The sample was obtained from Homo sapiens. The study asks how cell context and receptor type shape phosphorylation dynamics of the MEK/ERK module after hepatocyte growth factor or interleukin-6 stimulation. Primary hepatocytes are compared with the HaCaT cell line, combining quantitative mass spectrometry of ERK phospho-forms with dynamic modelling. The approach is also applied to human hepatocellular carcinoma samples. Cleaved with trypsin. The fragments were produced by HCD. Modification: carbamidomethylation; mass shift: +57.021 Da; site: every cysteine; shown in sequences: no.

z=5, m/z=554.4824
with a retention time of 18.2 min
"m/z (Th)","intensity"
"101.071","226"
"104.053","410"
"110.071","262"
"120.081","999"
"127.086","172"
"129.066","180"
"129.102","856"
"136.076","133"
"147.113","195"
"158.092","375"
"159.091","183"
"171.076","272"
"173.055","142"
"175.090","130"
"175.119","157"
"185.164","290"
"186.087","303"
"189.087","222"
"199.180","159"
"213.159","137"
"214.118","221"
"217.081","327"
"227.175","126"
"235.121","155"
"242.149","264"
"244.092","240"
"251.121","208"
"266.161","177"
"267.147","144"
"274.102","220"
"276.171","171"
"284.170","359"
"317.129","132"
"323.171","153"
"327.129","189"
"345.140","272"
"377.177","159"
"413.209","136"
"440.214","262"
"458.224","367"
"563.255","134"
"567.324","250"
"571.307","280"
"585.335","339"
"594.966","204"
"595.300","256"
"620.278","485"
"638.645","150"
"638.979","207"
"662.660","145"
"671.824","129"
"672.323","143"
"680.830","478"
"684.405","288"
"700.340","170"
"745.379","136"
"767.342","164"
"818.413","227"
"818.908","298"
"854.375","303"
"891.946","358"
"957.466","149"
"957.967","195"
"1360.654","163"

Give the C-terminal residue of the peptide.
The residue is lysine (K).

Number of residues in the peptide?
The peptide is 23 residues long.

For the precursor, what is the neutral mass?
2767.376 Da [(m/z − 1.00728) × 5].

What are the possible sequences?
1. TDGALLVNAMFFKPHWDEKFHHK - 0.99

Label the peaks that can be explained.
101.071 = internal-GA-CO, 104.053 = M immonium, 110.071 = H immonium, 120.081 = F immonium, 129.066 = internal-GA, 129.102 = y1-H2O, 147.113 = y1, 158.092 = internal-NA-CO, 159.091 = W immonium, 173.055 = internal-DG, 185.164 = internal-LV-CO, 186.087 = internal-NA, 189.087 = a2, 199.180 = internal-LL-CO, 213.159 = internal-LV, 214.118 = internal-VN, 217.081 = b2, 227.175 = internal-LL, 235.121 = internal-PH, 242.149 = internal-GAL, 244.092 = internal-DGA, 266.161 = y2-H2O, 267.147 = y2-NH3, 274.102 = b3, 276.171 = internal-FK, 284.170 = y2, 317.129 = internal-NAM, 327.129 = b4-H2O, 345.140 = b4, 440.214 = b5-H2O, 458.224 = b5, 571.307 = b6, 594.966 = y13 3+, 595.300 = y13 3+ isotope, 638.645 = y14 3+, 638.979 = y14 3+ isotope, 671.824 = y10-H2O 2+, 672.323 = y10-NH3 2+, 680.830 = y10 2+, 700.340 = y16 3+, 818.413 = y12 2+, 818.908 = y12 2+ isotope, 891.946 = y13 2+, 957.466 = y14 2+, 957.967 = y14 2+ isotope, 1360.654 = y10

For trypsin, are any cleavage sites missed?
The missed-cleavage count is 1, with no cut after K19.

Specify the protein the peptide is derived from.
Serpin H1 (SERPINH1, P50454), residues 195 to 217.

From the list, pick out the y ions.
y1, y2, y10, y12, y13, y14 and y16.

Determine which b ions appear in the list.
b2, b3, b4, b5 and b6.